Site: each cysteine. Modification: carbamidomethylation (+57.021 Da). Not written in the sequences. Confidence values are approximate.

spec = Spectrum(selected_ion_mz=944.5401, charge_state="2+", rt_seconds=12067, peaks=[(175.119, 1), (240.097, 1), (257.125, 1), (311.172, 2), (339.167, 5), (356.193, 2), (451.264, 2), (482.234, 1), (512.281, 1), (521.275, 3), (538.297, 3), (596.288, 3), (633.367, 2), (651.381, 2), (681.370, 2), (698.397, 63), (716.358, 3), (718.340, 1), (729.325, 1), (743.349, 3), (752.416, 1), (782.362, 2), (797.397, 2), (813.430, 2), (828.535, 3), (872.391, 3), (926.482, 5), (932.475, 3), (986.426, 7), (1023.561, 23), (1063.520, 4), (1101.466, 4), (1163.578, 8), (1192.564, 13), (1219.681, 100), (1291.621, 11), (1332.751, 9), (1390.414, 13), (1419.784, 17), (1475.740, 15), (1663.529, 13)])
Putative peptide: QQVLSLPVPLDPAVQQR
Confidence: 0.99
PTMs: none; Molecular formula: C84H142N24O25; Bond coverage: 9 of 16; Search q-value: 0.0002; Order not shown by the fragments: P7-V8, P9-L10, P12-Q16
Interpreted peaks:
m/z 175.119: y1
m/z 240.097: b2-NH3
m/z 257.125: b2
m/z 339.167: b3-NH3
m/z 356.193: b3
m/z 451.264: b4-H2O
m/z 512.281: y9++
m/z 538.297: b5-H2O
m/z 651.381: b6-H2O
m/z 681.370: y6-NH3
m/z 698.397: y6
m/z 813.430: y7
m/z 1023.561: y9
m/z 1219.681: y11
m/z 1332.751: y12
m/z 1419.784: y13
Likely co-fragmented peptide: NPAQALVEMTLAEQQSR (2+), giving b5 482.234, y8 932.475, y9 1063.520, y10 1192.564

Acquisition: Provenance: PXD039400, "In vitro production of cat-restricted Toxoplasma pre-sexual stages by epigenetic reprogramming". The study covers Homo sapiens and Toxoplasma gondii RH. Sample conditions: strain: RH AP2XII-1 mAID / AP2XI-2 mAID; material: infected human foreskin fibroblast cells; genotype: AP2XII-1 and AP2XI-2 conditional double knockdown (auxin-inducible degron); treatment: indole-3-acetic acid (AP2 depletion); time: 48 h; medium: DMEM with 10% fetal bovine serum. Digestion protease: trypsin. The measurements were made on Q Exactive HF.